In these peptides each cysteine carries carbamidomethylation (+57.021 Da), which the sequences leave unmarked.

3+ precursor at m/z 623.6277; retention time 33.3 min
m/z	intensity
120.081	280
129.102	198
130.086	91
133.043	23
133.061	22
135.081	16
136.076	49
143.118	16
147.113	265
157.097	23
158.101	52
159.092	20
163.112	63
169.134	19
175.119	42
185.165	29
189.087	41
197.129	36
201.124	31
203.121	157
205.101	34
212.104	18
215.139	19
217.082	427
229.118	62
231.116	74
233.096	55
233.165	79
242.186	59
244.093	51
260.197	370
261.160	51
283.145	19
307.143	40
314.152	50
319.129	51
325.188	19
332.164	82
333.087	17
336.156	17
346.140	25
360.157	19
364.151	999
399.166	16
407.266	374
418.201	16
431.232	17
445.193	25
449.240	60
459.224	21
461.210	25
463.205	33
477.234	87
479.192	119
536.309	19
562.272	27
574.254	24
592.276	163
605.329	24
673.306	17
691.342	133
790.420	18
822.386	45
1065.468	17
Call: MVTMVEIDQMVIDGCK
Chance of being right: 99%
Modifications: only the fixed ones | Calculated monoisotopic mass: 1867.8552 Da | Precursor error: +3.2 ppm | Cleavages seen: 11 of 15 | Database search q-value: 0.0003 | Source protein: Spermine synthase (SMS, P52788) | Taxon: Homo sapiens | Precursor neutral mass: 1867.861 Da | Order taken from the database: M1-V2, E6-I7, D8-Q9, D13-G14
What each peak is: y1-H2O = 129.102; y1-NH3 = 130.086; immonium C(cam) = 133.043; y1 = 147.113; a2 = 203.121; b2 = 231.116; y2 = 307.143; b3-H2O = 314.152; b3 = 332.164; int DGC = 333.087; int MVE = 360.157; int VTMV = 431.232; b4-H2O = 445.193; int MVID = 459.224; int TMVE = 461.210; b4 = 463.205; y4 = 479.192; b5 = 562.272; y5 = 592.276; b6-H2O = 673.306; y6 = 691.342; y7 = 822.386; y9 = 1065.468

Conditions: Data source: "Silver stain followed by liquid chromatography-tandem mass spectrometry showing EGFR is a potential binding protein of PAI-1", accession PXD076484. Species: Homo sapiens. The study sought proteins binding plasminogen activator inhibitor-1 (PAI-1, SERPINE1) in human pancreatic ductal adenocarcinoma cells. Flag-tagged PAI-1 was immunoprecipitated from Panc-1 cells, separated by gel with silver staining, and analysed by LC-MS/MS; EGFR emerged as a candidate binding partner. Experimental condition: strain: Panc-1; material: pancreatic ductal adenocarcinoma cells; treatment: pull-down with bait Flag-PAI-1; extract: anti-Flag immunoprecipitate. Digestion of the proteins employed trypsin. Setup: Q Exactive Plus, HCD.